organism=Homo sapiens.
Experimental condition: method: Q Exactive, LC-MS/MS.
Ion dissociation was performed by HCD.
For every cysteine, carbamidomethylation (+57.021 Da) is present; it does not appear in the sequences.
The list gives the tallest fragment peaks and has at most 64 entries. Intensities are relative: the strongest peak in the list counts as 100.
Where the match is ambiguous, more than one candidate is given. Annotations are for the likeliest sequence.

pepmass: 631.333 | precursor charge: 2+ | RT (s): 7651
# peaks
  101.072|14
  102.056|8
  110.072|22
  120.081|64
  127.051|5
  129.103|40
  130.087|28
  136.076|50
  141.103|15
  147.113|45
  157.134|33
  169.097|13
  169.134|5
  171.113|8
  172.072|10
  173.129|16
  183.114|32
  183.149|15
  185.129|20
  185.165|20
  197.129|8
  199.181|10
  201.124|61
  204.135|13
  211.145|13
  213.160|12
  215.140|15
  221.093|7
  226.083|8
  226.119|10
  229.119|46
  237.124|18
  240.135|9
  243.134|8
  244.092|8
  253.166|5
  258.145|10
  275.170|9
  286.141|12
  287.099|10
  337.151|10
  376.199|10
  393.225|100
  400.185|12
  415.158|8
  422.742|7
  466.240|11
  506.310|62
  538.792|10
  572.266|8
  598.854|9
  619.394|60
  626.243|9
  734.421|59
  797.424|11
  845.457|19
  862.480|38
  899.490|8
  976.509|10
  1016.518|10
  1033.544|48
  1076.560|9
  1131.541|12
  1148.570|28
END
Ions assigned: 237.124 [y2+ +FA], 393.225 [y3+ +R], 506.310 [y4+ +I], 619.394 [y5+ +L], 734.421 [y6+ +D], 862.480 [y7+ +Q], 1033.544 [y9+ +GN], 1148.570 [y10+ +D], 229.119 [b2+ +LD], 286.141 [b3+ +G], 400.185 [b4+ +N], 376.199 [y3-NH3+], 845.457 [y7-NH3+], 422.742 [y7-H2O++], 1016.518 [y9-NH3+], 1131.541 [y10-NH3+], 626.243 [b6-NH3+], 201.124 [a2+], 258.145 [a3+], 172.072 [int GN], 244.092 [int QD], 287.099 [int DGN], 415.158 [int DGNQ], 101.072 [Imm-Q], 120.081 [Imm-F]
Rank 1: LDGNQDLIRFA, 0.99
Chemical formula: C55H88N16O18; Theoretical neutral mass: 1260.6463 Da; Protein's organism: Homo sapiens; Neutral mass: 1260.651 Da; Order not fixed by the main ion series: F10-A11